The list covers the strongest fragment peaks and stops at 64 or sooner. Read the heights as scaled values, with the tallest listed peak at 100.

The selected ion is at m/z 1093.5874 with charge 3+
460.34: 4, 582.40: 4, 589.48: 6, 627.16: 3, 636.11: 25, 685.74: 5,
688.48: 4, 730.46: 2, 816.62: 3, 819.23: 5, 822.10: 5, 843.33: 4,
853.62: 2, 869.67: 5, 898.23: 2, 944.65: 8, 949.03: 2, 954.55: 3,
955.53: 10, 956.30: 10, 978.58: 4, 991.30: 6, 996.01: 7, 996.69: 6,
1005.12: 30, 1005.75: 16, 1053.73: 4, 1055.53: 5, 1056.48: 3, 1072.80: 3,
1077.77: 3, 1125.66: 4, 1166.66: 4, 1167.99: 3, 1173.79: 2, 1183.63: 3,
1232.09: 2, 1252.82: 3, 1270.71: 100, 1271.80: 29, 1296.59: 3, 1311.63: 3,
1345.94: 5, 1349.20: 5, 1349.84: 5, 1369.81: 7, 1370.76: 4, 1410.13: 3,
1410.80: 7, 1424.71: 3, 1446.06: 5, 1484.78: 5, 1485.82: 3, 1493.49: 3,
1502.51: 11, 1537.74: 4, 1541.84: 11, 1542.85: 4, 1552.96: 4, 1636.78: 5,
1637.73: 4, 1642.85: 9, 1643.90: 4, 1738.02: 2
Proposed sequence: GGKEPLPEGLFWLLVTGDVPTQQQVEAITR, very high, 99%
Monoisotopic mass: 3277.7347 Da | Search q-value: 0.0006 | Measured neutral mass: 3277.740 Da
Ions assigned:
460.34,y_4
589.48,y_5
688.48,y_6
816.62,y_7
944.65,y_8
1173.79,y_10
1270.71,y_11
636.11,y_11++
1369.81,y_12
1484.78,y_13
1541.84,y_14
1642.85,y_15
822.10,y_15++
1077.77,y_19++
1349.20,y_24++
582.40,b_6
978.58,b_10
1125.66,b_11
1311.63,b_12
1424.71,b_13
1537.74,b_14
819.23,b_15++
1738.02,b_16
869.67,b_16++
898.23,b_17++
955.53,b_18++
1005.12,b_19++
1053.73,b_20++
1232.09,b_23++
1345.94,b_25++
1502.51,b_28++
1552.96,b_29++
1271.80,y_11 isotope
1370.76,y_12 isotope
1485.82,y_13 isotope
1542.85,y_14 isotope
1643.90,y_15 isotope

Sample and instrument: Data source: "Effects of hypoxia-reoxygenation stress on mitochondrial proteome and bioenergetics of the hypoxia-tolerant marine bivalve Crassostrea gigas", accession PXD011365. Sampled organism(s): Magallana gigas. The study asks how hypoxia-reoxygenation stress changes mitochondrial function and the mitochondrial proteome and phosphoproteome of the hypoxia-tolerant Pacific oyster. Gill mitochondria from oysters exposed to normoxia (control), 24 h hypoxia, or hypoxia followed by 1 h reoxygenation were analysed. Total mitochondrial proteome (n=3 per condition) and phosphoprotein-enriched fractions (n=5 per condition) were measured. The peptides come from proteins digested with trypsin. Acquired with CID fragmentation. Low-resolution MS/MS; allow 0.5 m/z on fragment masses.